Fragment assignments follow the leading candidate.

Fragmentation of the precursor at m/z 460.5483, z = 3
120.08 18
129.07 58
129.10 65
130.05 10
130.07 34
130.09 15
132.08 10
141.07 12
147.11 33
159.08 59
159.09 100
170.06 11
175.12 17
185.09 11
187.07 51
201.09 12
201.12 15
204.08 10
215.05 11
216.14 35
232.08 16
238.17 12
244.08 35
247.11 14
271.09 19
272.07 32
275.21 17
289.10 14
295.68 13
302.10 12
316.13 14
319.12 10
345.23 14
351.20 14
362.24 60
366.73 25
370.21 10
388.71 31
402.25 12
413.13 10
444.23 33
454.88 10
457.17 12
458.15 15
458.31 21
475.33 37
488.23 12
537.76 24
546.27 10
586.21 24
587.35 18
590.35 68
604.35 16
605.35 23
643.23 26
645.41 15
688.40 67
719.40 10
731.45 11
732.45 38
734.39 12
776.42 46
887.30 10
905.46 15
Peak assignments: 129.10 y1-18; 130.09 y1-17; 147.11 y1; 159.08 internal EG-28; 159.09 imm W; 187.07 internal EG; 201.12 internal LS; 216.14 internal SK; 238.17 y4(2+); 271.09 b2-18; 272.07 b2-17; 275.21 y2; 289.10 b2; 295.68 y5(2+); 302.10 internal GED; 316.13 internal WE; 351.20 y6-18(2+); 362.24 y3; 388.71 y7(2+); 444.23 y8-18(2+); 457.17 b3-18; 458.15 b3-17; 475.33 y4; 537.76 y9-17(2+); 546.27 y9(2+); 586.21 b4-18; 590.35 y5; 643.23 b5-18; 719.40 y6; 776.42 y7; 887.30 b7-18; 905.46 y8
Call: QC(+57.02)WEGEDLSKK 99%
Chemical formula: C58H90N16O21S; Calculated mass: 1378.6187 Da; Precursor error: +3.2 ppm; Explained intensity: 61%; Bonds covered: 9 of 10; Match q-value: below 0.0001; Protein match: Interleukin-13 receptor subunit alpha-2 (IL13RA2, Q14627); Precursor neutral mass: 1378.623 Da; Stretches of unproven order: Q1-C2

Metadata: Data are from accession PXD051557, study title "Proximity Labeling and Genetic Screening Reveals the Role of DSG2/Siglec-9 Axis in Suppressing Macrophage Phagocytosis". The sample is from Homo sapiens. The sample: strain: A375 melanoma cell line; material: cells; extract: streptavidin enrichment of biotinylated proteins. Digestion of the proteins employed trypsin. Run on Q Exactive, fragmented with HCD.